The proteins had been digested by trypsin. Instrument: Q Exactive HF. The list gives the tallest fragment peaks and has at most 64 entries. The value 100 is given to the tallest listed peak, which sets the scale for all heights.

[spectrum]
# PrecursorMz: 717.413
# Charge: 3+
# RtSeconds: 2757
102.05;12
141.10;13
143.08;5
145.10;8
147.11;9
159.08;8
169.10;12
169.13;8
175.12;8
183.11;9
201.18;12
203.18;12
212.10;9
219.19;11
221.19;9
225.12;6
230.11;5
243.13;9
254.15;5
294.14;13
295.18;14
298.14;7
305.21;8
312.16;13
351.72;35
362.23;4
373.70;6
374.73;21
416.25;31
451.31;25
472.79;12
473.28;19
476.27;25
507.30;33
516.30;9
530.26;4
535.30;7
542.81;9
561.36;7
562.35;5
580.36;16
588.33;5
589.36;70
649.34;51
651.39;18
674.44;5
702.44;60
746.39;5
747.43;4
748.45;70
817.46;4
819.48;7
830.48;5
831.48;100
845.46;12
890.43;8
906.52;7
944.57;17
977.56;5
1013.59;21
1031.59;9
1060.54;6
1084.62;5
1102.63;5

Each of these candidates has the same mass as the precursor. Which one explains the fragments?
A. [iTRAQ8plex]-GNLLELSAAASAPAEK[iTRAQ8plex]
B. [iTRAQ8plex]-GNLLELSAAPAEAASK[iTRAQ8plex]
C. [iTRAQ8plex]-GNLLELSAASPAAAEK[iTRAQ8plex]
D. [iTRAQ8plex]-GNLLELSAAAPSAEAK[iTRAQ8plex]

Candidate A. b and y ion matches: 16 for A, 10 for B, 12 for C and 12 for D.

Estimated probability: 0.99
Peak assignments: 831.48: b(5), 748.45: y(4), 589.36: b(3), 702.44: b(4), 451.31: y(1), 476.27: b(2), 374.73: y(4)(2+), 1013.59: b(7)-H2O, 651.39: y(3), 944.57: b(6), 580.36: y(2), 169.10: AP internal, 102.05: E immonium, 1031.59: b(7), 212.10: SAA-H2O internal, 243.13: LE internal, 159.08: SA internal, 305.21: intact tag, 561.36: a(3), 906.52: y(6), 298.14: PAE internal, 819.48: y(5), 225.12: LE-H2O internal, 143.08: AA internal, 230.11: SAA internal, 1084.62: b(8)-H2O, 1102.63: b(8), 977.56: y(7), 562.35: y(2)-H2O, 674.44: a(4), 362.23: b(1)